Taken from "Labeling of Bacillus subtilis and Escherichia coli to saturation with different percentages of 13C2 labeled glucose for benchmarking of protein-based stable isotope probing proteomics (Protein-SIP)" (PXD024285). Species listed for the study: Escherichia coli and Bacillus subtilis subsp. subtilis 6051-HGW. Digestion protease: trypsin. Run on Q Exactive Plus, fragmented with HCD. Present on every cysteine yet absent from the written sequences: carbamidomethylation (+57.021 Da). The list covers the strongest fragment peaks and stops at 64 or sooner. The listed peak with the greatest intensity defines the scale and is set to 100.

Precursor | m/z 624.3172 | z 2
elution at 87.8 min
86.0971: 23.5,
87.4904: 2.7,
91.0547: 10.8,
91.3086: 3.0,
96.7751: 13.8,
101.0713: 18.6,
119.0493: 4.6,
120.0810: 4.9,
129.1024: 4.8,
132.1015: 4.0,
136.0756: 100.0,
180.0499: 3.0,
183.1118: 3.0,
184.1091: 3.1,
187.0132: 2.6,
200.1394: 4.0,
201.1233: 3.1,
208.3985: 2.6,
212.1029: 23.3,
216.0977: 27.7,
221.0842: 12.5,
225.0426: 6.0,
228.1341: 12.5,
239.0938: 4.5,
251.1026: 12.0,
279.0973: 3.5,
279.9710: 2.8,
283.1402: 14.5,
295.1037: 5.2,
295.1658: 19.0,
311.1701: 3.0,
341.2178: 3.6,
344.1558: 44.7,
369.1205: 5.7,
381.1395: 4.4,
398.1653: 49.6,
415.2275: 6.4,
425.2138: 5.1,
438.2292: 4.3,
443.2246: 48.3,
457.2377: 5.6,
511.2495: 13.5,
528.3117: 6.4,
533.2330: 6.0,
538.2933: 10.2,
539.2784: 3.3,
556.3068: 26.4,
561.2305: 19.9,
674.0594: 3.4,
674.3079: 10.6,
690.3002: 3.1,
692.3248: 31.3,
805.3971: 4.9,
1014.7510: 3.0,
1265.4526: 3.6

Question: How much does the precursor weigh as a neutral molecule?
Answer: The neutral mass is 1246.620 Da, from (m/z − 1.00728) × 2.

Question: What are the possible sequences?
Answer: SQQVLPNADYL (confidence 99%)

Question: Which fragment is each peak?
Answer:
86.0971	L/I immonium
101.0713	Q immonium
132.1015	y1
136.0756	Y immonium
184.1091	internal PN-28
200.1394	internal QV-28
212.1029	internal PN
216.0977	b2
228.1341	internal QV
251.1026	internal DY-28
279.0973	internal DY
283.1402	internal PNA
295.1658	y2
341.2178	internal QVL
344.1558	b3
398.1653	internal PNAD
415.2275	a4
425.2138	b4-18
443.2246	b4
528.3117	a5
538.2933	b5-18
539.2784	b5-17
556.3068	b5
561.2305	internal PNADY
674.3079	y6-18
692.3248	y6

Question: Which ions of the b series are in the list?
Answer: b2, b3, b4 and b5.

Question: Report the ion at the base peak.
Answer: What appears at m/z 136.0756 is Y immonium, namely the immonium ion of tyrosine.

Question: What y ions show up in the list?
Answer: y1, y2 and y6.